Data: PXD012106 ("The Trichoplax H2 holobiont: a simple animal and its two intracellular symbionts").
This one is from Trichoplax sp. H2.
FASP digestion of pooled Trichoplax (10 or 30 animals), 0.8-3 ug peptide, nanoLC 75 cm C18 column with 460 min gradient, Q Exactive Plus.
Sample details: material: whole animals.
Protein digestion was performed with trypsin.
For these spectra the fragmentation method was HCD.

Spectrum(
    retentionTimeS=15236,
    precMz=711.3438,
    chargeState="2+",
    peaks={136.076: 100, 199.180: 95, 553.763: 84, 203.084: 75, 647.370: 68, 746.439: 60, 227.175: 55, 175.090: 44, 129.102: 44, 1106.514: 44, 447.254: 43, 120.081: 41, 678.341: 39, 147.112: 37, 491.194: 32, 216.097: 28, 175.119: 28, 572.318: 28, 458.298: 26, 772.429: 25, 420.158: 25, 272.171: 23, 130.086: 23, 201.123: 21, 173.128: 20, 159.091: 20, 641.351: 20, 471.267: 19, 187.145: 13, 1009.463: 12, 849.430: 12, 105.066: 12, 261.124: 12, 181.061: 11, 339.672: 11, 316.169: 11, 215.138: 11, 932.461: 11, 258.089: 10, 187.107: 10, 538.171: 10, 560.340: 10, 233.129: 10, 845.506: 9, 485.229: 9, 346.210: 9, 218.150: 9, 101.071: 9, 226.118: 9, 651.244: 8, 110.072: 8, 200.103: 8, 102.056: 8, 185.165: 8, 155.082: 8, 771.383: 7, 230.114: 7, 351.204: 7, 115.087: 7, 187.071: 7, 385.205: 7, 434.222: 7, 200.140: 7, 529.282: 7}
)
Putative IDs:
- MALPC[+57.0215]FDEPTLK	0.99
Modified residues: carbamidomethylation on C5 | Chemical formula: C63H100N14O19S2 | Calculated mass: 1420.6731 Da | Precursor error: -0.0 ppm | Matched intensity: 31% | Source protein: Aminopeptidase (TRIADDRAFT_36517, B3S7T8) | Residues: 140-151
Matched peaks:
147.112  y1 +K
458.298  y4 +PTL
849.430  y7 +FDE
1009.463  y8 +C[+57.0215]
1106.514  y9 +P
553.763  y9++
203.084  b2 +MA
316.169  b3 +L
129.102  y1-H2O
130.086  y1-NH3
175.090  a2
102.056  Imm-E
120.081  Imm-F
Probable co-eluting peptide: LIVEDAVNDDNSVVSLTQAK [z=3] - y2 218.150, b2 227.175, y3 346.210, y4 447.254, y5 560.340, b6 641.351, y6 647.370, y7 746.439, y8 845.506